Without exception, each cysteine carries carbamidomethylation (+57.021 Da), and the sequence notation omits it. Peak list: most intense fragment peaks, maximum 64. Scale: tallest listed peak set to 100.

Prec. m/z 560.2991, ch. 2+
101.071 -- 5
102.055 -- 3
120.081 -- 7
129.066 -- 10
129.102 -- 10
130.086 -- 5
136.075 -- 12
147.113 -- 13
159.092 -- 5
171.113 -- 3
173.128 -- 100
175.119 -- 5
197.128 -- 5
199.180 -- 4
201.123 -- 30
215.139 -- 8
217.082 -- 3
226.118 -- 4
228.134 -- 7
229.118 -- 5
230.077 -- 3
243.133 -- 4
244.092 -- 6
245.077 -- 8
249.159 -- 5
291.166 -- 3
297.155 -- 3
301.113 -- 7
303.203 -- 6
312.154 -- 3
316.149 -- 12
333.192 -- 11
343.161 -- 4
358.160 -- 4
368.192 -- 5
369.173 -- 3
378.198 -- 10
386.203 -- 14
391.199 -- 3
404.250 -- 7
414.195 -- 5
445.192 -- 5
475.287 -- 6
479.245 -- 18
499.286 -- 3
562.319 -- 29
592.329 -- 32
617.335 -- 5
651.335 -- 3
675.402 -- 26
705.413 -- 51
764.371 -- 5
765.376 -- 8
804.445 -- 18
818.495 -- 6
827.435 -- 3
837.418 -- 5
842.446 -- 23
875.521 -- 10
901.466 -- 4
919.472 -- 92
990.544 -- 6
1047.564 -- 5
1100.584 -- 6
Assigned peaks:
102.055: imm(E)
129.102: y1-H2O
130.086: y1-NH3
147.113: y1
173.128: a2
201.123: b2
215.139: internal EL-CO
217.082: internal DE-CO
229.118: internal LD
243.133: internal EL
245.077: internal DE
303.203: y3
316.149: b3
358.160: internal LDE
404.250: y4
445.192: b4
475.287: y5
562.319: y6
675.402: y7
804.445: y8
901.466: y9-H2O
919.472: y9
Match: SLDELSATGVK
Confidence: confident
Modified residues: none
Calculated monoisotopic mass: 1118.5819 Da
Bond coverage: 8 of 10
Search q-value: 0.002
Cleavage: one end was not made by the enzyme

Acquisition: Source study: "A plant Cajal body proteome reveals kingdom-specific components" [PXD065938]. Material from Nicotiana benthamiana was analysed. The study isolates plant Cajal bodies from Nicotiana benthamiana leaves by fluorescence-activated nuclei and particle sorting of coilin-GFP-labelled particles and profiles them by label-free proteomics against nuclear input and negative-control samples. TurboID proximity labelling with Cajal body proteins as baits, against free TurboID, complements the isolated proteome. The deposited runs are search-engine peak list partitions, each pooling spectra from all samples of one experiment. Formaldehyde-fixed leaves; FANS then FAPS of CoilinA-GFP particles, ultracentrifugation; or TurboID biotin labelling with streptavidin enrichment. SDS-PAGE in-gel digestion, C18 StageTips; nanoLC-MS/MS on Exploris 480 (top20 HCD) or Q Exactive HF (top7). Sample conditions: material: leaf nuclear fractions and isolated Cajal bodies; extract: fluorescence-activated sorted nuclei and particles, crosslink reversed; method: label-free, Orbitrap Exploris 480, top20 HCD; pooled peak list. Protease: trypsin. Charge deconvolution was applied to those fragments whose charge was readable.